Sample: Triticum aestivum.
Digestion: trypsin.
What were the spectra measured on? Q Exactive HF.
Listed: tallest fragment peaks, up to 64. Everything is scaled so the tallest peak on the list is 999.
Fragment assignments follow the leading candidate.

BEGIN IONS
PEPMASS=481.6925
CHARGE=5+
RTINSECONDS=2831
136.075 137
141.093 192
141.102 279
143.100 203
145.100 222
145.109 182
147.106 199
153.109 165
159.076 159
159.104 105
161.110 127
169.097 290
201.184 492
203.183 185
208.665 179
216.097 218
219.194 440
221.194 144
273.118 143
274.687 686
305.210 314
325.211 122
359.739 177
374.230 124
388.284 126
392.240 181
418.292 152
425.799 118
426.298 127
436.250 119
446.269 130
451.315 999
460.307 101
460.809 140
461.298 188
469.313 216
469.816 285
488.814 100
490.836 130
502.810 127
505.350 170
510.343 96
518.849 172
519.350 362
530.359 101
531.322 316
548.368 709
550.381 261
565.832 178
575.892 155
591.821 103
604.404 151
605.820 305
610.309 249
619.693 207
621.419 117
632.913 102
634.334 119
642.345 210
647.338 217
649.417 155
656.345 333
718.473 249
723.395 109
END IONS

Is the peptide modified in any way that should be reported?
Yes. What should be reported: an iTRAQ 8-plex tag on the N-terminus, methylthio (MMTS) blocking on C8, an iTRAQ 8-plex tag on K11 and an iTRAQ 8-plex tag on K13.

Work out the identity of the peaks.
y1 451.32, y2 548.37, y2^2+ 274.69, y3^2+ 490.84, b5^2+ 446.27, b6^2+ 502.81, b7^2+ 531.32, b8^2+ 605.82, b9^2+ 656.35, b11^3+ 619.69, y2-H2O 530.36, b9-H2O^2+ 647.34, immonium Y 136.08, whole tag 305.21

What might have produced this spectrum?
{"[+304.2054]-YGRPLLGC[+45.9877]TIK[+304.2054]PK[+304.2054]": 0.99}

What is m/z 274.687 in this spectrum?
The peak at m/z 274.687 belongs to y2^2+, i.e. the last 2 residues (PK), charge 2+.

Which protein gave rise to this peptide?
Ribulose bisphosphate carboxylase large chain (rbcL, P11383), residues 165 to 177; it is shared, with other genes numbering 18.